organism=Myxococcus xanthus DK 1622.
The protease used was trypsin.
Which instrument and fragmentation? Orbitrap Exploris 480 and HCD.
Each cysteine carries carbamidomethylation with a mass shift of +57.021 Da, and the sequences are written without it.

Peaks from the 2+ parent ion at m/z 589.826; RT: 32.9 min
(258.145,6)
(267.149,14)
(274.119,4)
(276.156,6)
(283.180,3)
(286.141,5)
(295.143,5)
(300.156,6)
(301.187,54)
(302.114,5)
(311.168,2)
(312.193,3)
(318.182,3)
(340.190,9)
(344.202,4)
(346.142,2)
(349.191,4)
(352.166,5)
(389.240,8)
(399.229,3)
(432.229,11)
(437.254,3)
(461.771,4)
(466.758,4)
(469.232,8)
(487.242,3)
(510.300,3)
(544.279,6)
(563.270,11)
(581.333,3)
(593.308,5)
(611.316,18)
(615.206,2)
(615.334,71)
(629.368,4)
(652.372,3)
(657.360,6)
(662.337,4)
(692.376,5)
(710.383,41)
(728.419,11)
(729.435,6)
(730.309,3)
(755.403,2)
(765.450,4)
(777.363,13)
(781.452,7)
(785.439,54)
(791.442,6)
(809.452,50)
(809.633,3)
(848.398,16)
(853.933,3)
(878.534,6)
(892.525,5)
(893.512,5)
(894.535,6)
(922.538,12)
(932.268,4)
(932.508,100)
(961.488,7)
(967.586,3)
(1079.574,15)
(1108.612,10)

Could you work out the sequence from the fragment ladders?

Neutral precursor mass: 1177.637 Da, from m/z 589.826 at charge 2+.

Here is the y series, read from the C-terminus and starting from water plus a proton (19.018):
y2 276.156: +257.138 = possibly E + K, or R + T (order not shown)
y3 389.240: +113.084 = L/I
y5 615.334: +226.094 = possibly E + P (order not shown)
y6 728.419: +113.085 = L/I
y7 785.439: +57.020 = G
y8 932.508: +147.069 = F
y9 1079.574: +147.066 = F
The gap from the last y ion to the whole peptide (MH+) is 99.07, which corresponds to V

These steps get as far as VFFGL(226.094 Da)L(257.138 Da), leaving the gaps open. L = Leu or Ile.

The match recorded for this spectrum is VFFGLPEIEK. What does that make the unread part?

226.094: PE, 226.095 by calculation
257.138: EK, 257.138 by calculation
The whole peptide comes to 1177.638 Da, against 1177.637 measured.

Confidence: almost certain, 99%
Peak assignments:
| m/z | ion |
|---|---|
| 932.51 | y8 |
| 615.33 | y5 |
| 785.44 | y7 |
| 1079.57 | y9 |
| 728.42 | y6 |
| 389.24 | y3 |
| 469.23 | PEIE internal |
| 276.16 | y2 |
| 258.15 | y2-H2O |
| 352.17 | FFG internal |
| 466.76 | y8++ |
| 318.18 | FGL internal |